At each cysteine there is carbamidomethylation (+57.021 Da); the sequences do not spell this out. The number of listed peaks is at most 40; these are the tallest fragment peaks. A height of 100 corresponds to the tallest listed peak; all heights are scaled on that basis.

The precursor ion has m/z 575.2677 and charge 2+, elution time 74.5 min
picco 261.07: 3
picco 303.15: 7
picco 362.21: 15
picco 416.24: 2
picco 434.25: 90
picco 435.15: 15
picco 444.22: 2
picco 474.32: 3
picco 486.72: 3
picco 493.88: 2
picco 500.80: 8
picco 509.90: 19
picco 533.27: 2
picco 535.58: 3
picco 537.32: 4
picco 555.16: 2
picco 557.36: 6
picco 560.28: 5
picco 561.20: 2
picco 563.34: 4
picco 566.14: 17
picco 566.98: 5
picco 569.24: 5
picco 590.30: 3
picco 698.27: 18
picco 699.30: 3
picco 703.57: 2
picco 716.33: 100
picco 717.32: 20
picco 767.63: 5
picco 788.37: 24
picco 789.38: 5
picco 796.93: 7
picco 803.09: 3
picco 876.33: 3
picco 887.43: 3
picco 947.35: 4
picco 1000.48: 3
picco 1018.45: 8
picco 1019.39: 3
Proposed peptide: METPTGVCAAL
Estimated probability: 0.98
Next best: -
Molecular formula: C47H80N12O17S2 | Monoisotopic mass: 1148.5206 Da | Mass error: +0.2 ppm | Explained intensity: 76% | Cleavages seen: 7 of 10 | Measured neutral mass: 1148.521 Da | Peptide ends: one end was not made by the enzyme | Order not fixed by the main ion series: M1-E2, P4-T5, A10-L11
Identified fragments:
- 434.25: y4
- 533.27: y5
- 590.30: y6
- 788.37: y8
- 261.07: b2
- 362.21: b3
- 560.28: b5
- 716.33: b7
- 876.33: b8
- 947.35: b9
- 416.24: y4-H2O
- 698.27: b7-H2O
- 566.14: prec-H2O 2+
- 435.15: y4 13C
- 561.20: b5 13C
- 699.30: b7-H2O 13C
- 717.32: b7 13C
- 789.38: y8 13C

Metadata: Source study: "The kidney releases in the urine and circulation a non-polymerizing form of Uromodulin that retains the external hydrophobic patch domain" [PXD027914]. Material from Homo sapiens was analysed. Recorded for this sample: method: Orbitrap Fusion Lumos, chymotrypsin digest, CID. The protease used was chymotrypsin. Fragmentation was carried out by CID. The fragment scans are low resolution (about ±0.5 m/z).